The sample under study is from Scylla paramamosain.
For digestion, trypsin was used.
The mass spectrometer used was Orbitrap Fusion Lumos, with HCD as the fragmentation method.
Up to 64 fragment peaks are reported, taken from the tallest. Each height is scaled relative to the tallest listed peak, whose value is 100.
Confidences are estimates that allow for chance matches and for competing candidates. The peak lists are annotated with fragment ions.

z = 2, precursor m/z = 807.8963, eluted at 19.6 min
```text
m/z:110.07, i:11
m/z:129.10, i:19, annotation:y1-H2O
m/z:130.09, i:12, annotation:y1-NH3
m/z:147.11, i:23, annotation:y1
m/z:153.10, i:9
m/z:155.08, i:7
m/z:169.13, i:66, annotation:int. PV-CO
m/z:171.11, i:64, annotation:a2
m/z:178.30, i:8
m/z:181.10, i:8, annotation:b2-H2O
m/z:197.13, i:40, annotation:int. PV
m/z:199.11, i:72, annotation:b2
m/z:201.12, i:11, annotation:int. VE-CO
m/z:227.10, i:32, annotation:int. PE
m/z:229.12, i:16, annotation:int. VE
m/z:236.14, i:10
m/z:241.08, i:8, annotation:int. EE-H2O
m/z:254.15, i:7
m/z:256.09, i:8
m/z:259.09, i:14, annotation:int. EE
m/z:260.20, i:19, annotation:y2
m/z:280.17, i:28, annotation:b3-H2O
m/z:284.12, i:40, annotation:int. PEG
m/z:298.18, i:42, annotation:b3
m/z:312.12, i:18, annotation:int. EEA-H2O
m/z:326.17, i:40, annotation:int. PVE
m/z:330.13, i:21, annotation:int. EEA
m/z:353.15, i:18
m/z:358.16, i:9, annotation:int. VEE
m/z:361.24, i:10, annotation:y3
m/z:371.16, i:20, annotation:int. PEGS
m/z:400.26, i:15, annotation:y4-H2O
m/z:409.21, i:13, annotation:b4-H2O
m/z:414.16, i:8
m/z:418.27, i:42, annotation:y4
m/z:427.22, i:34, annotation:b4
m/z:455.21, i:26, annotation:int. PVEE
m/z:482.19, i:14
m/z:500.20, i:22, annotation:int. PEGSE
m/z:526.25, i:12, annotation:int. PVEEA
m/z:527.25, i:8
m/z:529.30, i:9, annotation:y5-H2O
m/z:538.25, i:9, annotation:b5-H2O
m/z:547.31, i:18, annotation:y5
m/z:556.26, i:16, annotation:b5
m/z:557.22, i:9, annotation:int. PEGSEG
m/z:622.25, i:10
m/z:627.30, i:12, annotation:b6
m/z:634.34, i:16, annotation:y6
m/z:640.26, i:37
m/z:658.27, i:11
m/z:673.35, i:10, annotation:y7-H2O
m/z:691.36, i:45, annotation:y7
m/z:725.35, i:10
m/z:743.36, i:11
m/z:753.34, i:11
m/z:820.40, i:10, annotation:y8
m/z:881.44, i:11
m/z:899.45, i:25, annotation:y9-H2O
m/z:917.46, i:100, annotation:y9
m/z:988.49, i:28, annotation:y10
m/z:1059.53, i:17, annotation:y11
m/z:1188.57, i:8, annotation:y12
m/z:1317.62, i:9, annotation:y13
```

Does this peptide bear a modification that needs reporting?
The answer is no.

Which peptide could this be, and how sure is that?
TPVEEAAPEGSEGTLK
Conf.: 0.99

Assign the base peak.
The ion observed at m/z 917.46 is y9. It represents the last 9 residues (PEGSEGTLK), charge 1+.

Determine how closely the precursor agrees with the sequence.
A theoretical m/z of 807.8965 puts the error at -0.2 ppm.